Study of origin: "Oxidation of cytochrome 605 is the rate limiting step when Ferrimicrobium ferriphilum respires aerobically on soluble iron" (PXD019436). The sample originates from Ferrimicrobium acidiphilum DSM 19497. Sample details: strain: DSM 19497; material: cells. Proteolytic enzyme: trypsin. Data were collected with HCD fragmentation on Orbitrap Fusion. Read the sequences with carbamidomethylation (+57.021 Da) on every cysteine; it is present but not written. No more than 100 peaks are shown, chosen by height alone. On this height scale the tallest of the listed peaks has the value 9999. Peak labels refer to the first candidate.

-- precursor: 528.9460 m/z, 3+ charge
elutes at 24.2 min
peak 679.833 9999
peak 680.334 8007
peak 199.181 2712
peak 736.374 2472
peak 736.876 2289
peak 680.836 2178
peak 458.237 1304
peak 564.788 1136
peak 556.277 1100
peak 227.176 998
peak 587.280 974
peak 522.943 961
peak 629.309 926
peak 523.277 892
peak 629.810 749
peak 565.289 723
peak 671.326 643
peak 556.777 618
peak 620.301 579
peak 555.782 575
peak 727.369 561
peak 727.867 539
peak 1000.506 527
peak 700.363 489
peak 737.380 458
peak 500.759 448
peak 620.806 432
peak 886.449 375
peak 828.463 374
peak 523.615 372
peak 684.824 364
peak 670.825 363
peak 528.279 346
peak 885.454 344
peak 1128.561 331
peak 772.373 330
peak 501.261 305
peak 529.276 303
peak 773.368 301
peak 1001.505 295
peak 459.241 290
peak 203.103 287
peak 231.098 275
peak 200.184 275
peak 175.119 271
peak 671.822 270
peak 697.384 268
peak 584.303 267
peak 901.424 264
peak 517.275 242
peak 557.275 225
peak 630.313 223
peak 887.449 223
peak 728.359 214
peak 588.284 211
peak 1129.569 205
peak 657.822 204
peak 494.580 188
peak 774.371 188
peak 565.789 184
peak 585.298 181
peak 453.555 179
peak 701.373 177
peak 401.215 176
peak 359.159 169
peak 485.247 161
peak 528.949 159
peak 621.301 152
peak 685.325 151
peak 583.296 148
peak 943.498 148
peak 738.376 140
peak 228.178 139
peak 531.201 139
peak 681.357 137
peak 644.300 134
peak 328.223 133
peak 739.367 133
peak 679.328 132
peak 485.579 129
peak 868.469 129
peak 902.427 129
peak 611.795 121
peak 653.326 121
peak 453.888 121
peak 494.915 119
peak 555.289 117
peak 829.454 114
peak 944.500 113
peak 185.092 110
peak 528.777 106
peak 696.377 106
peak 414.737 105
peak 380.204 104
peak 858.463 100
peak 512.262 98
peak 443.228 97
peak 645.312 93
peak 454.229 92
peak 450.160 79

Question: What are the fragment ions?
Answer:
ion	m/z
y1	175.119
y3	401.215
y4	458.237
y5	587.280
y6	700.363
y7	828.463
y7 2+	414.737
y8	943.498
y9	1000.506
y9 2+	500.759
y10	1128.561
y10 2+	564.788
y11 2+	629.309
y12 2+	679.833
y12 3+	453.555
y13 2+	736.374
b2	227.176
b3	328.223
y10-NH3 2+	556.277
y11-H2O 2+	620.301
y12-H2O 2+	670.825
y12-NH3 2+	671.326
y13-H2O 2+	727.369
b7-H2O	739.367
b10-NH3 2+	555.782
b11-NH3 2+	584.303
a2	199.181
p-H2O 3+	522.943
p 3+	528.949
internal TE-CO	203.103
internal TE	231.098
internal TEQ	359.159
a2 isotope	200.184
b2 isotope	228.178
y12 3+ isotope	453.888
y4 isotope	459.241
y9 2+ isotope	501.261
p-H2O 3+ isotope	523.277
p-H2O 3+ 2nd isotope	523.615
y10-NH3 2+ isotope	556.777
y10-NH3 2+ 2nd isotope	557.275
y10 2+ isotope	565.289
y10 2+ 2nd isotope	565.789
y5 isotope	588.284
y11-H2O 2+ isotope	620.806
y11 2+ isotope	629.810
y11 2+ 2nd isotope	630.313
y12-NH3 2+ isotope	671.822
y12 2+ isotope	680.334
y12 2+ 2nd isotope	680.836
y6 isotope	701.373
y13-H2O 2+ isotope	727.867
y13 2+ isotope	736.876
y13 2+ 2nd isotope	737.380
y8 isotope	944.500
y9 isotope	1001.505
y10 isotope	1129.569

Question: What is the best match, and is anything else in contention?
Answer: LLTEQGDKLEGPER
Match confidence: 99%